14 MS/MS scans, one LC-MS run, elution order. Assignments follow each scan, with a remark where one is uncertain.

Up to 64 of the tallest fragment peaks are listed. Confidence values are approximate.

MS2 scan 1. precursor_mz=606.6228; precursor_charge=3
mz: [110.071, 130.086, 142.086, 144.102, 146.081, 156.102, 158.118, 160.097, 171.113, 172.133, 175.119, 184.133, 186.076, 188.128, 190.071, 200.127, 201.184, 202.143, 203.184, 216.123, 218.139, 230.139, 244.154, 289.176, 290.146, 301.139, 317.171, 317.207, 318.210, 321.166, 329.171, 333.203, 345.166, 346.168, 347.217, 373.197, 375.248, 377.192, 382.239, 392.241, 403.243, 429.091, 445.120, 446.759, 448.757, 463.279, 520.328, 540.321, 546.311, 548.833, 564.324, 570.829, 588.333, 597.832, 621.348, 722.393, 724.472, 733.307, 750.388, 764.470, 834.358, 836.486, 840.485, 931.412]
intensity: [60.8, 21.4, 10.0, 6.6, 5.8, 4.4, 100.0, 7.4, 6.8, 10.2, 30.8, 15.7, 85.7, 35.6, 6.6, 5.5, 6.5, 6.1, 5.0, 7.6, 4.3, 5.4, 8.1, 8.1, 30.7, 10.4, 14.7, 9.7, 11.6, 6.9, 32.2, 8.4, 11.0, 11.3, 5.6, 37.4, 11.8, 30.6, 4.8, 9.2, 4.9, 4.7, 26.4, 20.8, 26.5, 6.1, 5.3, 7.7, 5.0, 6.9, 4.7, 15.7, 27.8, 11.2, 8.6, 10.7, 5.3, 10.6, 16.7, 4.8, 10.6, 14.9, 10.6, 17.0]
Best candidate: [+304.2054]-SATGEHPTAQEDDR
ID confidence: 99%
Peak labels:
110.071: imm. H
175.119: y1
290.146: y2
931.412: y8
750.388: b5
722.393: a5
834.358: y7
733.307: y6
392.241: b1
621.348: b4
463.279: b2
546.311: b3-H2O
564.324: b3

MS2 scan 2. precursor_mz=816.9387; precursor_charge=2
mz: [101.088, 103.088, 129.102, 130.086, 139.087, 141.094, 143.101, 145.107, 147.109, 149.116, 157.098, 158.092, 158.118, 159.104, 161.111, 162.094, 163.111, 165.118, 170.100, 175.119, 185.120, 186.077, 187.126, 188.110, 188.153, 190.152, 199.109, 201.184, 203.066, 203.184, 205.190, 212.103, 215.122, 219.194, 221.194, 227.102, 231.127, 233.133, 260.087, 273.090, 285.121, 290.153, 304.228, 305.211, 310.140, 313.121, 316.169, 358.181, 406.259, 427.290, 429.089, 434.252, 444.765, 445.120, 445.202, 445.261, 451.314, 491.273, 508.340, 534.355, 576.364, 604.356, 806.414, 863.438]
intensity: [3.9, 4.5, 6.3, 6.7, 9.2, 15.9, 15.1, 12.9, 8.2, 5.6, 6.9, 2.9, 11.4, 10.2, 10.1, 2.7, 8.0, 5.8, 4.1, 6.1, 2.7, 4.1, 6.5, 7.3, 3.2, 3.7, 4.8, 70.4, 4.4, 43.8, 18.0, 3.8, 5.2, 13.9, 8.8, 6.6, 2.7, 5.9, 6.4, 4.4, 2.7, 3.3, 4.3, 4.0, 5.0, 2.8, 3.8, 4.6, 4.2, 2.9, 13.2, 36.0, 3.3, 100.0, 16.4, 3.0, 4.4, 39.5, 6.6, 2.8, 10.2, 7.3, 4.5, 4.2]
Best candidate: [+304.2054]-EGISDGATM[+15.9949]K[+304.2054]
ID confidence: 99%
Peak labels:
491.273: b2
434.252: b1
576.364: a3
604.356: b3
806.414: b5
451.314: y1
406.259: a1
863.438: b6
305.211: tag ion
534.355: y2-CH4SO

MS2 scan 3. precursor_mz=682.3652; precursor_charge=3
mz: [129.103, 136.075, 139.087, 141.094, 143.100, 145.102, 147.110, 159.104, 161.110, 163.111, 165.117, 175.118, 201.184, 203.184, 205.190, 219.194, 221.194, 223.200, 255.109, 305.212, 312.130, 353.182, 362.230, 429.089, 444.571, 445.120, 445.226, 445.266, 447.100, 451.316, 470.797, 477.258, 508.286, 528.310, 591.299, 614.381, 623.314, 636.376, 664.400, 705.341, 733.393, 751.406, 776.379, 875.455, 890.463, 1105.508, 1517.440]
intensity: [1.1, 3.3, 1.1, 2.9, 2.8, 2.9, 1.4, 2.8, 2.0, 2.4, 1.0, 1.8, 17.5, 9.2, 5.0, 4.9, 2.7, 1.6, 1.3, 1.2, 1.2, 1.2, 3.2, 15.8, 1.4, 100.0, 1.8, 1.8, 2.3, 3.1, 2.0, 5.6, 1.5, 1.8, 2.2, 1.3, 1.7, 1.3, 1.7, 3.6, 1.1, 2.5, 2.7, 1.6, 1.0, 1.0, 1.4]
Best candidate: [+304.2054]-GDNNAVDDRGLYK[+304.2054]
ID confidence: 90%
Peak labels:
477.258: b2
705.341: b4
136.075: imm. Y
362.230: b1
451.316: y1
776.379: b5
591.299: b3
470.797: y5^2
528.310: y6^2
875.455: b6
614.381: y2
305.212: tag ion
1105.508: b8

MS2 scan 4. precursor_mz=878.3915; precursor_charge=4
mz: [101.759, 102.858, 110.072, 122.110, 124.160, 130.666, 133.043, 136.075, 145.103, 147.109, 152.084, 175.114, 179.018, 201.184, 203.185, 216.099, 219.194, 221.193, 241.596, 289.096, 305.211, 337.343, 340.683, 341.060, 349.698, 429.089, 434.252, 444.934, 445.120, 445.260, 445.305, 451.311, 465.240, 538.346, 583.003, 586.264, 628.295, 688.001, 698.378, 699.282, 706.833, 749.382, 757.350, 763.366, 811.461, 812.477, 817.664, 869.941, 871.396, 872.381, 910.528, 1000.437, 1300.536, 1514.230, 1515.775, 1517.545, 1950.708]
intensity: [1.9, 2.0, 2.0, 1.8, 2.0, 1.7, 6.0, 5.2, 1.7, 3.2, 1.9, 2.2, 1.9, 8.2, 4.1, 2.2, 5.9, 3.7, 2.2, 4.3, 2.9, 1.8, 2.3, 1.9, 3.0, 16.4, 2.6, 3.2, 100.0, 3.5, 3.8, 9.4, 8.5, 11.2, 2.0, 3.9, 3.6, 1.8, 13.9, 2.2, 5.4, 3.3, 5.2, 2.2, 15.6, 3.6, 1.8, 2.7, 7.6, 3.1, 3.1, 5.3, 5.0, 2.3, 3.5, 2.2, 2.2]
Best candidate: [+304.2054]-C[+57.0215]YENENGEC[+57.0215]QC[+57.0215]TSYGTQNTVIC[+57.0215]SK[+304.2054]
ID confidence: 90%
Peak labels:
811.461: y4
698.378: y3
538.346: y2
451.311: y1
465.240: b1
871.396: b4
133.043: imm. C(cam)
1000.437: b5
136.075: imm. Y
757.350: b3
1300.536: b8
812.477: y4+i
628.295: b2
910.528: y5
349.698: y3^2
305.211: tag ion
340.683: y3-H2O^2

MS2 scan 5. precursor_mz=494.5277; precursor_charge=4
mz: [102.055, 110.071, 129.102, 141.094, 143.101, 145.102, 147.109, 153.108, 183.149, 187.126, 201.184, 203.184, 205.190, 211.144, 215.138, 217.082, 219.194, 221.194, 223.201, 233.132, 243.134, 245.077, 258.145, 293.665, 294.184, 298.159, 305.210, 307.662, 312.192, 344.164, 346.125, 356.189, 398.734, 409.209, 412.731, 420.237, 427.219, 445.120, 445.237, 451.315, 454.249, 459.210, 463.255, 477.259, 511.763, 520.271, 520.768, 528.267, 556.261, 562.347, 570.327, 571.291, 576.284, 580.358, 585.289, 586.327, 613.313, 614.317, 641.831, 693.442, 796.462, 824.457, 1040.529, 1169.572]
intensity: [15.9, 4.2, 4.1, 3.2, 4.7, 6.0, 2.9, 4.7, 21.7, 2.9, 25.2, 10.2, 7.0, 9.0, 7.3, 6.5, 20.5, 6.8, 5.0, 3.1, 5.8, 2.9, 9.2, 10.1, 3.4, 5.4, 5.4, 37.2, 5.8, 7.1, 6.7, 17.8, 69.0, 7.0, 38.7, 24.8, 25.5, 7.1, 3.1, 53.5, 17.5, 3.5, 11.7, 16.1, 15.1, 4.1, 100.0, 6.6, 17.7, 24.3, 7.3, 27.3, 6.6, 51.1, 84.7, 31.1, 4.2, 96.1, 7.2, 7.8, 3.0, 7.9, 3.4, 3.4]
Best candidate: [+304.2054]-DGHPITDELLEK[+304.2054]
ID confidence: 99%
Peak labels:
520.768: b7^2
614.317: b3
585.289: b8^2
451.315: y1
580.358: y2
412.731: b5^2
307.662: b3^2
586.327: a3
427.219: PITD internal
420.237: b1
562.347: y2-H2O
183.149: PI-CO internal
356.189: b4^2
556.261: PITDE internal
454.249: b6-H2O^2
477.259: b2
102.055: imm. E
511.763: b7-H2O^2
463.255: b6^2
211.144: PI internal
824.457: b5
693.442: y3
215.138: IT internal
641.831: b9^2
346.125: TDE internal
576.284: b8-H2O^2
217.082: TD internal
312.192: PIT internal
243.134: EL internal
305.210: tag ion
110.071: imm. H
459.210: ITDE internal
1169.572: b8
294.184: PIT-H2O internal
1040.529: b7
796.462: a5
245.077: DE internal

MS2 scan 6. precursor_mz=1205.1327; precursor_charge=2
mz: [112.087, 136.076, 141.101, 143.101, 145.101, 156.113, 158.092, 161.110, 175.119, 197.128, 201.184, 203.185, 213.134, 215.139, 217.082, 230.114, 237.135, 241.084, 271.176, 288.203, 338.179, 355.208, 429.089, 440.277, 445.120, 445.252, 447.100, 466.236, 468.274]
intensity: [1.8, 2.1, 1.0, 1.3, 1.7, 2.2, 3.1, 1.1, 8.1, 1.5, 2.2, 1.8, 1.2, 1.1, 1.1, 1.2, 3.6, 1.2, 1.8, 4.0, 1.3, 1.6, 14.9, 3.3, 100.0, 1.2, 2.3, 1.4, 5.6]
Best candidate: [+304.2054]-YVEEPRTQLEENISELR
ID confidence: 60%
Peak labels:
175.119: y1
468.274: b1
288.203: y2
440.277: a1
158.092: y1-NH3
136.076: imm. Y
271.176: y2-NH3
112.087: imm. R-NH3

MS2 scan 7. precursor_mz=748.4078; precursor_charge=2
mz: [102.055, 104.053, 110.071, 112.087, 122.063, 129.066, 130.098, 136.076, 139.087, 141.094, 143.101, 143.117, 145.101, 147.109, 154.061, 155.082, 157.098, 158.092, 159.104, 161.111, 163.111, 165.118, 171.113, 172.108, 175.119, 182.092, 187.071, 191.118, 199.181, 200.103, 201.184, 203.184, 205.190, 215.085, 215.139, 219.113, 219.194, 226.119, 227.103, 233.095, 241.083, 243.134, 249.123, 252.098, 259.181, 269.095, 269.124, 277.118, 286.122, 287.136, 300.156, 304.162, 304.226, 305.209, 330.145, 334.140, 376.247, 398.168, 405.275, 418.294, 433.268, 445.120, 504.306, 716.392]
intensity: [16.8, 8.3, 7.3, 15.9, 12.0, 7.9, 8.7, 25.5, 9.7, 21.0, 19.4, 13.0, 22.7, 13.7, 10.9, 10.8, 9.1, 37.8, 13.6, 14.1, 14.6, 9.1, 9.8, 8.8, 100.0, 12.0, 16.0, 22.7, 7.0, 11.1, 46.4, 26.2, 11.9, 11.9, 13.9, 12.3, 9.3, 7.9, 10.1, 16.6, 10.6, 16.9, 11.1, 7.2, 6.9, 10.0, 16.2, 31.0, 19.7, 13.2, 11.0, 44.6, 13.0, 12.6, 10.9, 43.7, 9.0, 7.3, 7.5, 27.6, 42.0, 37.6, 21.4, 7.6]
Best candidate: [+304.2054]-QAFEGLLEER
ID confidence: 99%
Peak labels:
175.119: y1
304.162: y2
334.140: FEG internal
433.268: b1
158.092: y1-NH3
504.306: b2
102.055: imm. E
112.087: imm. R-NH3
287.136: y2-NH3
305.209: tag ion
300.156: EGL internal
716.392: y6
405.275: a1

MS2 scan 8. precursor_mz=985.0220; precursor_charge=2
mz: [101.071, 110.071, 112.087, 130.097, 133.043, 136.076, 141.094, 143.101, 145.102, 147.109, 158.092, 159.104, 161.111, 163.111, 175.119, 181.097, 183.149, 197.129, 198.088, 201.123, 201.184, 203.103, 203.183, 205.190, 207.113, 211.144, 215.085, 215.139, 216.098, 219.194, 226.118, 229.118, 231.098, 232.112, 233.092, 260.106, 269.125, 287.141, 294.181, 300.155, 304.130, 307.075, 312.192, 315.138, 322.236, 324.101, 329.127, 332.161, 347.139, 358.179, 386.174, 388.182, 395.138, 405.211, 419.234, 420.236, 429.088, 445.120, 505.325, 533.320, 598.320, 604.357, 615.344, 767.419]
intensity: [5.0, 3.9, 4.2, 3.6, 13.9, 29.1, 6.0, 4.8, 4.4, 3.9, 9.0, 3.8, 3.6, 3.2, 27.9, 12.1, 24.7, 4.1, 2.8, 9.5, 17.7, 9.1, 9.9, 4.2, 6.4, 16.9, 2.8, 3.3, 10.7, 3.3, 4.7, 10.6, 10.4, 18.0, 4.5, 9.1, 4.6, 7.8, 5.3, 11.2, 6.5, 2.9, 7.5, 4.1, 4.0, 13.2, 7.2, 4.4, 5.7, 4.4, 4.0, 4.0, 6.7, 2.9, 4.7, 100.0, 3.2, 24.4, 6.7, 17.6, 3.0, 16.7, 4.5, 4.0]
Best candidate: [+304.2054]-DLAYC[+57.0215]VSQLPLTER
ID confidence: 99%
Peak labels:
420.236: b1
136.076: imm. Y
175.119: y1
533.320: b2
604.357: b3
133.043: imm. C(cam)
158.092: y1-NH3
312.192: PLT internal
329.127: C[+57.0215]VS-H2O internal
395.138: AYC[+57.0215] internal
505.325: a2
347.139: C[+57.0215]VS internal
294.181: PLT-H2O internal
101.071: imm. Q
615.344: y5
112.087: imm. R-NH3
767.419: b4
388.182: y3-NH3
598.320: y5-NH3
405.211: y3

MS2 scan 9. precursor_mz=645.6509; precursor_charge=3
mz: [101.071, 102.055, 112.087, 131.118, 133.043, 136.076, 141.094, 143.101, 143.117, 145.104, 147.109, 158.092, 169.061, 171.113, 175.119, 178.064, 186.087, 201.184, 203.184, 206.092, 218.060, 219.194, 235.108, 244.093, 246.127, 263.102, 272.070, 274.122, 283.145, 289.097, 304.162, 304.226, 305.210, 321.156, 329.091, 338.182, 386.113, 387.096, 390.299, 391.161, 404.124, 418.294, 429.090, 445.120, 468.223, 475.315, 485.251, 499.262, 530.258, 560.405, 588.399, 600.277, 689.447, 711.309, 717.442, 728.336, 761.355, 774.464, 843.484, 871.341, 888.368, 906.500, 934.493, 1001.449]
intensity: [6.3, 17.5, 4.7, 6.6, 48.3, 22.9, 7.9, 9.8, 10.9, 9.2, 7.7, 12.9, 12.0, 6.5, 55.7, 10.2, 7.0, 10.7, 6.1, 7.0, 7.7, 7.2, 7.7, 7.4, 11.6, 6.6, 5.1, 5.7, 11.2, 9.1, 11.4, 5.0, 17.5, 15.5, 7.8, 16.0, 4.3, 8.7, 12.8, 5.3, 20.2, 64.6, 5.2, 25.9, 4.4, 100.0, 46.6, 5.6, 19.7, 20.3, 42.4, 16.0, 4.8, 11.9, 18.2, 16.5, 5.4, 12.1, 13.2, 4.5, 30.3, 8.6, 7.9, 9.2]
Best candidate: [+304.2054]-IGLEGC[+57.0215]LC[+57.0215]QDFYR
ID confidence: 99%
Peak labels:
475.315: b2
418.294: b1
175.119: y1
133.043: imm. C(cam)
485.251: y3
588.399: b3
888.368: y6
136.076: imm. Y
560.405: a3
404.124: C[+57.0215]QD internal
717.442: b4
305.210: tag ion
102.055: imm. E
728.336: y5
600.277: y4
338.182: y2
321.156: y2-NH3
158.092: y1-NH3
390.299: a1
774.464: b5
711.309: y5-NH3
246.127: C[+57.0215]L-CO internal
143.117: GL-CO internal
1001.449: y7
289.097: C[+57.0215]Q internal
906.500: a6
934.493: b6
235.108: DF-CO internal
218.060: GC[+57.0215] internal
244.093: QD internal
263.102: DF internal
171.113: GL internal
101.071: imm. Q
274.122: C[+57.0215]L internal
391.161: QDF internal
689.447: a4
112.087: imm. R-NH3
871.341: y6-NH3
468.223: y3-NH3

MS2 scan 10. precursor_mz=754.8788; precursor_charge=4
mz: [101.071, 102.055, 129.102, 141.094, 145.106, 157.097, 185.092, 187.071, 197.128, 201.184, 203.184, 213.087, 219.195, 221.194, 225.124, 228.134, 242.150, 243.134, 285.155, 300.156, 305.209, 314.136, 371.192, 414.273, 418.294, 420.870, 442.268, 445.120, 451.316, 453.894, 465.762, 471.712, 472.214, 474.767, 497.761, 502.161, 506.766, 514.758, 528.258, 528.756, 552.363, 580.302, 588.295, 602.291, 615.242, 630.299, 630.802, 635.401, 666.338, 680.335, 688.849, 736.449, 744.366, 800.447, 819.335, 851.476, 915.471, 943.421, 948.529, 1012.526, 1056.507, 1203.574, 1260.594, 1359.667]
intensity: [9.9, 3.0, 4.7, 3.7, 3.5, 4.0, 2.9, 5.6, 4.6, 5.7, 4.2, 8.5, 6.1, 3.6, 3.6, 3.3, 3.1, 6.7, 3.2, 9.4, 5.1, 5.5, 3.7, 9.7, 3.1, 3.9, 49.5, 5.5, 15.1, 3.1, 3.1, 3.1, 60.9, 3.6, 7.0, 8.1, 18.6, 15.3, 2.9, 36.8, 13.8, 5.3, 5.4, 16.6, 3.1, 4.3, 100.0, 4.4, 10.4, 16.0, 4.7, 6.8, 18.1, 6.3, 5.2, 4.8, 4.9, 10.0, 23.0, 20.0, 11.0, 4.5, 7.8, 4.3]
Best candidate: [+304.2054]-HPC[+57.0215]EDIFGVQLEGAFPDTM[+15.9949]TK[+304.2054]
ID confidence: 99%
Peak labels:
630.802: b8^2
472.214: b5^2
442.268: b1
528.756: b6^2
948.529: y6-CH4SO
1012.526: y6
506.766: y6^2
744.366: b10^2
602.291: b7^2
680.335: b9^2
451.316: y1
552.363: y2
1056.507: b6
943.421: b5
101.071: imm. Q
414.273: a1
300.156: LEG internal
213.087: PD internal
502.161: PC[+57.0215]ED internal
1260.594: b8
497.761: y6-H2O^2
736.449: y4-CH4SO
243.134: LE internal
800.447: y4
187.071: EG internal
314.136: PDT internal
580.302: y7^2
305.209: tag ion
915.471: y5
851.476: y5-CH4SO
129.102: GV-CO internal
1203.574: b7
635.401: y3-CH4SO
1359.667: b9
157.097: GV internal
371.192: QLE internal
474.767: y6-CH4SO^2
225.124: LE-H2O internal
228.134: VQ internal
285.155: GVQ internal
615.242: PC[+57.0215]EDI internal
242.150: QL internal
102.055: imm. E
185.092: PD-CO internal

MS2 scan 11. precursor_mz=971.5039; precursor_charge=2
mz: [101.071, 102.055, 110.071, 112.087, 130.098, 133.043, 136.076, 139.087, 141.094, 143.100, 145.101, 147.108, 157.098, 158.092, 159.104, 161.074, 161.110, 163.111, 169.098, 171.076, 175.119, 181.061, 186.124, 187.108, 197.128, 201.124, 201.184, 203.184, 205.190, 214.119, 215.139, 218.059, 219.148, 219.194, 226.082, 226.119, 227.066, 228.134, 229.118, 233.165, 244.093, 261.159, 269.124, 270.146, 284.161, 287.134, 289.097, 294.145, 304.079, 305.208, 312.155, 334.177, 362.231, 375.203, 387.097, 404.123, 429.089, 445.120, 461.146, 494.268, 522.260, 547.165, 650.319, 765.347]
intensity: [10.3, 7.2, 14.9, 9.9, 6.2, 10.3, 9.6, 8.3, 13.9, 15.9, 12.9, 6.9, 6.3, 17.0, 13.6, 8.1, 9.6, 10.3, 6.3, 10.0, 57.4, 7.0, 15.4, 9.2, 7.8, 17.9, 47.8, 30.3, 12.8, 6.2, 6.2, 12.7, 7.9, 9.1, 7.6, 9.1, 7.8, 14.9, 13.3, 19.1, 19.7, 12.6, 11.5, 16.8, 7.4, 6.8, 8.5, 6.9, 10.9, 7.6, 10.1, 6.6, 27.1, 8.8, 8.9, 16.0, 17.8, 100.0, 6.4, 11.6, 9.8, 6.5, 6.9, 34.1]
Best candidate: [+304.2054]-GC[+57.0215]QDITSVFLNVER
ID confidence: 90%
Peak labels:
175.119: y1
765.347: b4
362.231: b1
158.092: y1-NH3
494.268: a2
101.071: imm. Q
133.043: imm. C(cam)
112.087: imm. R-NH3
522.260: b2
305.208: tag ion
102.055: imm. E
650.319: b3
287.134: y2-NH3

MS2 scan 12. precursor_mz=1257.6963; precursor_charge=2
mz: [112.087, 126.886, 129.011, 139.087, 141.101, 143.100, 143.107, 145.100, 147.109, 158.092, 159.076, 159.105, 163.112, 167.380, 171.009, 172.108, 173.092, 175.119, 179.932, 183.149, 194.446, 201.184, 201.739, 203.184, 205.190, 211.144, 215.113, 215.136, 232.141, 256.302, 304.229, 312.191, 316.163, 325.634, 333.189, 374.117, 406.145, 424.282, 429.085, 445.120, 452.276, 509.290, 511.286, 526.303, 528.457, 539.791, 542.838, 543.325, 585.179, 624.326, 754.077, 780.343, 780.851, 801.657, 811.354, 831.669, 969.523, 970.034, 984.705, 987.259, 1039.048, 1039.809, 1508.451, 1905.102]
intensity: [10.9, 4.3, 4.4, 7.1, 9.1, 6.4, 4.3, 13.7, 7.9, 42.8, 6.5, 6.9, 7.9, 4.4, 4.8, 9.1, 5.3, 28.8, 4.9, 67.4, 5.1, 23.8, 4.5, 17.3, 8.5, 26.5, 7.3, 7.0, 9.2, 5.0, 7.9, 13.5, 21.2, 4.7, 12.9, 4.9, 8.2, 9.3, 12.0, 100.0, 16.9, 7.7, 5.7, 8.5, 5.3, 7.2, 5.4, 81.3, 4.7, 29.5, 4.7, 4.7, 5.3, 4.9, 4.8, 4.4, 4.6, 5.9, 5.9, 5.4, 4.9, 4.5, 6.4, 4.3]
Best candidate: [+304.2054]-FGDVVDC[+57.0215]TLK[+304.2054]LDPITGR
ID confidence: 90%
Peak labels:
543.325: y5
158.092: y1-NH3
624.326: b3
175.119: y1
316.163: y3-NH3
452.276: b1
312.191: PIT internal
333.189: y3
112.087: imm. R-NH3
424.282: a1
232.141: y2
526.303: y5-NH3
509.290: b2
215.113: y2-NH3

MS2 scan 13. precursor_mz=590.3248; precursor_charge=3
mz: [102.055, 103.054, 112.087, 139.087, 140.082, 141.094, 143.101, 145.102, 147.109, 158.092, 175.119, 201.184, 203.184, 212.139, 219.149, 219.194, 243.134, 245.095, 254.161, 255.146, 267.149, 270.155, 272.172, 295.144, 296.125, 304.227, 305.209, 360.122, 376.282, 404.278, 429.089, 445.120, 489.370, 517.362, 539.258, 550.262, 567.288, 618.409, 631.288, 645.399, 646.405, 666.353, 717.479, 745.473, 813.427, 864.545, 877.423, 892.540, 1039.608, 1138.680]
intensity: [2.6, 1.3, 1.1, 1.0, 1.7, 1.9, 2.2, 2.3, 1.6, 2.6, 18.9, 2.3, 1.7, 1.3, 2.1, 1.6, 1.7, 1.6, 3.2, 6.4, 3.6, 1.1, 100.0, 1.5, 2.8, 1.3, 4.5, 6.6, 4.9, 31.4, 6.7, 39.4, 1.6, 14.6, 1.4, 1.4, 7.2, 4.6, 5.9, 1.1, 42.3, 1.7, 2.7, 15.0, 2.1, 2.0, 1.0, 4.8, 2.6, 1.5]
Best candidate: [+304.2054]-VLEVFFVPM[+15.9949]DPR
ID confidence: 99%
Peak labels:
272.172: y2
646.405: b3
404.278: b1
175.119: y1
745.473: b4
517.362: b2
567.288: y5-CH4SO
360.122: PM[+15.9949]D internal
255.146: y2-NH3
631.288: y5
376.282: a1
892.540: b5
618.409: a3
305.209: tag ion
267.149: FF-CO internal
254.161: y2-H2O
717.479: a4
158.092: y1-NH3
1039.608: b6
102.055: imm. E
813.427: y7-CH4SO
864.545: a5
666.353: y6-CH4SO
243.134: LE internal
245.095: PM[+15.9949] internal
489.370: a2
295.144: FF internal
1138.680: b7
112.087: imm. R-NH3
877.423: y7

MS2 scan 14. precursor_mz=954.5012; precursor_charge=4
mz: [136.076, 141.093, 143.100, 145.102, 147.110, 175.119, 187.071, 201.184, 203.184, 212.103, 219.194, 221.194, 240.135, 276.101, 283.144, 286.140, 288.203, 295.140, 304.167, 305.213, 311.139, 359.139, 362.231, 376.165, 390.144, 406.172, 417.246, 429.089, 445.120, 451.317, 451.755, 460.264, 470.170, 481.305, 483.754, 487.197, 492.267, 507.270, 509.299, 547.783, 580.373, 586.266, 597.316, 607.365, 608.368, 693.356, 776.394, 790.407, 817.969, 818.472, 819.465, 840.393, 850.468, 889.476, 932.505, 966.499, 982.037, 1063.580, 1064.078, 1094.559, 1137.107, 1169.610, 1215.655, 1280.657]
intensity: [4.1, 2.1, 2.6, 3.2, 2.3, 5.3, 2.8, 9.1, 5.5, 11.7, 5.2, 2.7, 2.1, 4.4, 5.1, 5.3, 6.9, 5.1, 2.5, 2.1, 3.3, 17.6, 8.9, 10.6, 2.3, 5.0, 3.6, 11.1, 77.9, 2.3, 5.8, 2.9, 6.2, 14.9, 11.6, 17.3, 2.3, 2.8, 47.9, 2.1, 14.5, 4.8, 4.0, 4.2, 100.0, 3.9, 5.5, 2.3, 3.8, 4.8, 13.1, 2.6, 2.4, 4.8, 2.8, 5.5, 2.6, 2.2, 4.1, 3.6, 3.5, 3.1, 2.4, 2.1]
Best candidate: [+304.2054]-GFVPNM[+15.9949]QVEGVFYVNDALEK[+304.2054]LM[+15.9949]FEELR
ID confidence: 90%
Peak labels:
608.368: b3
509.299: b2
359.139: PNM[+15.9949] internal
487.197: PNM[+15.9949]Q internal
481.305: a2
580.373: a3
819.465: b5
212.103: PN internal
362.231: b1
288.203: y2
776.394: y6-CH4SO
966.499: b6
175.119: y1
286.140: VEG internal
283.144: FY-CO internal
889.476: y7-CH4SO
586.266: PNM[+15.9949]QV internal
276.101: M[+15.9949]Q internal
136.076: imm. Y
693.356: y5
1094.559: b7
417.246: y3
311.139: FY internal
187.071: EG internal
840.393: y6
304.167: GVF internal
390.144: NM[+15.9949]Q internal
305.213: tag ion

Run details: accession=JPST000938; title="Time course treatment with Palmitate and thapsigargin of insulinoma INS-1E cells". The sample was taken from Rattus rattus. Peptides were generated by digestion with trypsin. These are HCD spectra acquired on LTQ Orbitrap Velos.